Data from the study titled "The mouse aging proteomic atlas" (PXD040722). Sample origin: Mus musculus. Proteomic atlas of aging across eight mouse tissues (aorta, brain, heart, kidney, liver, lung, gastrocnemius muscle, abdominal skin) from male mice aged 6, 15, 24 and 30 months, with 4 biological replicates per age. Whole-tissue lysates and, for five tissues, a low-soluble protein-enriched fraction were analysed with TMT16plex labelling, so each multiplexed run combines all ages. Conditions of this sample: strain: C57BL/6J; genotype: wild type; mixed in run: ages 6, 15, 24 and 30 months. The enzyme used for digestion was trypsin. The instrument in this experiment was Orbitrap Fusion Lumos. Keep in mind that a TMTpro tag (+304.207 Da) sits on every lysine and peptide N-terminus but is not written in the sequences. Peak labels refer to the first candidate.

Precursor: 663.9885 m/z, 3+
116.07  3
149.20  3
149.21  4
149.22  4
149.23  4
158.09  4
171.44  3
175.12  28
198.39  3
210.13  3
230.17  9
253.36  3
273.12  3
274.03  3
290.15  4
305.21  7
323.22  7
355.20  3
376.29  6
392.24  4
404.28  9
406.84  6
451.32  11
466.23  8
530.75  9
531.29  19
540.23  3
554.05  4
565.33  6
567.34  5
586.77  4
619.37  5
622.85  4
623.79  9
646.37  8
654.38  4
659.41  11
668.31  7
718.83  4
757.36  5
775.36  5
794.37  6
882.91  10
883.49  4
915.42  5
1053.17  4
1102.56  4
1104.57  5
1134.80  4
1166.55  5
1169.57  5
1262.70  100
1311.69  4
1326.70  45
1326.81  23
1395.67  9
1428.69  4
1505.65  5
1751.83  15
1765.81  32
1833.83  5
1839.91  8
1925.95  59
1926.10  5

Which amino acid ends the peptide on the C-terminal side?
That is arginine (R).

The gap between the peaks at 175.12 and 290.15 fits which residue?
The spacing of 115.03 matches aspartate (D), whose residue mass is 115.03.

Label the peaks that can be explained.
y1 = 175.12, y2 = 290.15, y4 = 531.29, y6 = 775.36, y7++ = 466.23, y8++ = 530.75, b1 = 404.28, b2 = 567.34, b3 = 654.38, b10++ = 794.37, y1-NH3 = 158.09, y2-NH3 = 273.12, y9-NH3++ = 586.77, b9-CH4SO = 1395.67, b12-CH4SO = 1751.83, a1 = 376.29, intact tag = 305.21

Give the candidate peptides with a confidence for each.
  VYSM(+15.99)EEREDQIDR, probability 0.99

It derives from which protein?
Mitofusin-1 (Mfn1, Q811U4), residues 367 to 379.